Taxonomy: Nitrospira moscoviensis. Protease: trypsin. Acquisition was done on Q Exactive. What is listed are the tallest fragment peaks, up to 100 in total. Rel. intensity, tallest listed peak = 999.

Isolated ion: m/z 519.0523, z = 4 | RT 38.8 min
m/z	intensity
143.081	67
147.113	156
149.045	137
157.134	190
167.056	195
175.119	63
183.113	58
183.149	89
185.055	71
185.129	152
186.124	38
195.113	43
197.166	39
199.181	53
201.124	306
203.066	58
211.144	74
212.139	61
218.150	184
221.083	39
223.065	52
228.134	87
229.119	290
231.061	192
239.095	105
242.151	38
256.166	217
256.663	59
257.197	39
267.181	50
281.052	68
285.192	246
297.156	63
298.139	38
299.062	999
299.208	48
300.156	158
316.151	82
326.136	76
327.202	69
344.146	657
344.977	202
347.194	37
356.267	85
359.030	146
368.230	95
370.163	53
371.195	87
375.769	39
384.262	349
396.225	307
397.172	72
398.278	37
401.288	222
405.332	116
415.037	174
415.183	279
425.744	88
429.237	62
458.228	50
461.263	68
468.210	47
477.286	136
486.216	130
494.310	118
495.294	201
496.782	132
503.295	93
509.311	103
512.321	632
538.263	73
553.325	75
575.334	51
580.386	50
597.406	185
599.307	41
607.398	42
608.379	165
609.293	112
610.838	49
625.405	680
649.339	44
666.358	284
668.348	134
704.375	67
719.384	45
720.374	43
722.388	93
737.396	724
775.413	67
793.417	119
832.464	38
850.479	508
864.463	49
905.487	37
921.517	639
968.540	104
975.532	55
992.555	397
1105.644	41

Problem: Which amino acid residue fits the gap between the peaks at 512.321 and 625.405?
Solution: The separation is 113.084, consistent with leucine or isoleucine (L/I) at residue mass 113.084.

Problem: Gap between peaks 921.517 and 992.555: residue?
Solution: The separation is 71.038, consistent with alanine (A) at residue mass 71.037.

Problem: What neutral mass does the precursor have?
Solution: The expression (m/z − 1.00728) × 4 evaluates to 2072.180 Da.

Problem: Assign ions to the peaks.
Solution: {"147.113": "y1", "218.150": "y2", "347.194": "y3", "503.295": "y4", "666.358": "y5", "737.396": "y6", "850.479": "y7", "425.744": "y7^2", "921.517": "y8", "461.263": "y8^2", "992.555": "y9", "496.782": "y9^2", "1105.644": "y10", "553.325": "y10^2", "610.838": "y11^2", "668.348": "y12^2", "186.124": "b2", "285.192": "b3", "384.262": "b4", "512.321": "b5", "256.663": "b5^2", "625.405": "b6", "968.540": "b9", "201.124": "y2-17", "649.339": "y5-17", "719.384": "y6-18", "720.374": "y6-17", "832.464": "y7-18", "975.532": "y9-17", "267.181": "b3-18", "494.310": "b5-18", "495.294": "b5-17", "607.398": "b6-18", "608.379": "b6-17", "257.197": "a3", "356.267": "a4", "597.406": "a6", "143.081": "AA internal", "157.134": "LA-28 internal", "185.129": "LA internal", "203.066": "DD-28 internal", "228.134": "VQ internal", "229.119": "LD internal", "231.061": "DD internal", "242.151": "QI internal", "256.166": "GVV internal", "300.156": "DLA internal", "327.202": "VVQ internal", "344.146": "LDD internal", "371.195": "DLAA internal", "415.183": "DDLA internal"}

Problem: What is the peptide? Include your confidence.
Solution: KGVVQILDDLAALAYREAK
Conf.: fairly high

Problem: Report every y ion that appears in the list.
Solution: y1, y2, y3, y4, y5, y6, y7, y8, y9, y10, y11 and y12.

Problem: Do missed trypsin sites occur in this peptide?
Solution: 2; cleavage was missed after K1 and R16.